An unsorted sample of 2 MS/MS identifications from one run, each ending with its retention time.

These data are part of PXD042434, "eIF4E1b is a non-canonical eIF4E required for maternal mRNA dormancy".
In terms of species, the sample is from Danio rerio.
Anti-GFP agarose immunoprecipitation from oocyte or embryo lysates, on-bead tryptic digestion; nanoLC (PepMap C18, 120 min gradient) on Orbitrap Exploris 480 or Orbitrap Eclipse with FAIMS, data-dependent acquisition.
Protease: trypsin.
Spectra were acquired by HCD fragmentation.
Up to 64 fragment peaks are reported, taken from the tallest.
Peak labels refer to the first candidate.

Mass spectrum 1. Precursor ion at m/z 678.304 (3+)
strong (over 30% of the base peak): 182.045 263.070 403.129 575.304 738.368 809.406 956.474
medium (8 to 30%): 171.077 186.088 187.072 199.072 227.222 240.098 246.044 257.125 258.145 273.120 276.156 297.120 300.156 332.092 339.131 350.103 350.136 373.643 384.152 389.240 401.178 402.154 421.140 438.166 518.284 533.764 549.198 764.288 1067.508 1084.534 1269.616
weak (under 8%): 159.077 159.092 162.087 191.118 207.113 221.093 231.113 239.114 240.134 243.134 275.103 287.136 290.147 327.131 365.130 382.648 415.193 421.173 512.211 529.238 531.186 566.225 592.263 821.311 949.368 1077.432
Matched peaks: 159.077: internal SA, 186.088: internal GQ, 187.072: internal GE, 199.072: b(2)-CH4SO, 221.093: internal YG, 243.134: internal EL, 257.125: internal QQ, 258.145: y(2)-H2O, 263.070: b(2), 273.120: internal QSG, 276.156: y(2), 287.136: internal SAQ, 300.156: internal GEL, 332.092: b(3)-H2O, 350.103: b(3), 350.136: internal YGE, 389.240: y(3), 401.178: internal QQSG, 403.129: b(4)-H2O, 415.193: internal SAQQ, 421.140: b(4), 421.173: internal AYGE, 518.284: y(4), 531.186: b(5)-H2O, 533.764: y(9)-H2O^2, 549.198: b(5), 575.304: y(5), 738.368: y(6), 764.288: b(7), 809.406: y(7), 821.311: b(8), 949.368: b(9), 956.474: y(8), 1067.508: y(9)-NH3, 1077.432: b(10), 1084.534: y(9), 1269.616: y(11)
Putative IDs: {"DM[+15.9949]SAQQSGQQFAYGELEK": "confident, 99%"}
Elution time: 70.2 minutes

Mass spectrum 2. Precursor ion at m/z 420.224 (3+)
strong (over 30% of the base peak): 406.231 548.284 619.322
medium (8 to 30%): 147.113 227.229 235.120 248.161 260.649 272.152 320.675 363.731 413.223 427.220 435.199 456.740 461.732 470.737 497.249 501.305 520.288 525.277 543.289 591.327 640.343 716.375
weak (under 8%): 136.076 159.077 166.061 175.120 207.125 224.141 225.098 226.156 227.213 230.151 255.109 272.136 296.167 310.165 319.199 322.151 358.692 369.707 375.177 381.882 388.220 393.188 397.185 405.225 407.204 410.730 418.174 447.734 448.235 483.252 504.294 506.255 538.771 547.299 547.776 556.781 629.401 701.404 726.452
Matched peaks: 136.076: Y immonium, 147.113: y(1), 159.077: internal SA, 207.125: internal PH-CO, 225.098: internal HS, 230.151: y(2)-H2O, 235.120: internal PH, 248.161: y(2), 255.109: b(2)-NH3, 272.136: b(2), 272.152: y(5)^2, 310.165: b(5)^2, 319.199: y(3), 320.675: y(6)^2, 322.151: internal PHS, 358.692: b(6)^2, 381.882: y(10)^3, 388.220: y(4)-H2O, 393.188: internal APHS, 397.185: internal HSAT, 406.231: y(4), 407.204: a(3), 418.174: b(3)-NH3, 427.220: b(7)^2, 435.199: b(3), 461.732: b(8)-H2O^2, 470.737: b(8)^2, 497.249: b(9)-H2O^2, 504.294: internal RYLA, 506.255: b(9)^2, 520.288: a(4), 525.277: y(5)-H2O, 543.289: y(5), 547.776: b(10)-H2O^2, 548.284: b(4), 556.781: b(10)^2, 591.327: a(5), 619.322: b(5), 640.343: y(6), 716.375: b(6)
Putative IDs: {"DRYLAPHSATK": "confident, 99%"}
Elution time: 15.7 minutes